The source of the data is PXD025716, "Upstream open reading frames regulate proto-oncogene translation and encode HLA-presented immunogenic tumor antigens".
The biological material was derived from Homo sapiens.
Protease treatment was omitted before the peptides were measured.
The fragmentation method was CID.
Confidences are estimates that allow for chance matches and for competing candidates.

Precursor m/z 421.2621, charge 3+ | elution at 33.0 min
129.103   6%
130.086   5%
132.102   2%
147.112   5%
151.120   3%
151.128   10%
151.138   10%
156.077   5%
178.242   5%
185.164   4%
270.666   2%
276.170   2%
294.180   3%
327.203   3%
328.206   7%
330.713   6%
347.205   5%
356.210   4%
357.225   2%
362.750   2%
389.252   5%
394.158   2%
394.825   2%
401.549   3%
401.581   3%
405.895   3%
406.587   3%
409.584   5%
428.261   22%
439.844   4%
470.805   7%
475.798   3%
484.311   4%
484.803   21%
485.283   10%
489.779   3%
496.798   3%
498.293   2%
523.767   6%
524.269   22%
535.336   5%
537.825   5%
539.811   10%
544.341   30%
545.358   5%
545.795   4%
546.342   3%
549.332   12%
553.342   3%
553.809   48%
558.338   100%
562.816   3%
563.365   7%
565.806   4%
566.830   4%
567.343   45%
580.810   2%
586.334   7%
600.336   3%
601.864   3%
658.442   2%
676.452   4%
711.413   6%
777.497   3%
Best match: RLSGATIRIFK
Certainty: 0.99
Other candidates: none close
Modifications: none | Molecular formula: C57H100N18O14 | Precursor error: -1.7 ppm | Matched intensity: 48% | Bond coverage: 9 of 10 | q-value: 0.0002 | Precursor neutral mass: 1260.764 Da | Residues whose order the peaks leave open: G4-A5
Fragment ions:
b10(2+)	558.338
y10-H2O(2+)	544.341
b8(2+)	428.261
b9(2+)	484.803
b10-H2O(2+)	549.332
b5	485.283
y4	563.365
b6	586.334
y1-H2O	129.103
y4-H2O	545.358
y6(2+)	389.252
y1	147.112
y1-NH3	130.086
y5	676.452
y4-NH3	546.342
y2	294.180
y10(2+)	553.342
y6	777.497
y9(2+)	496.798
b9-H2O(2+)	475.798
b3	357.225
y2-H2O	276.170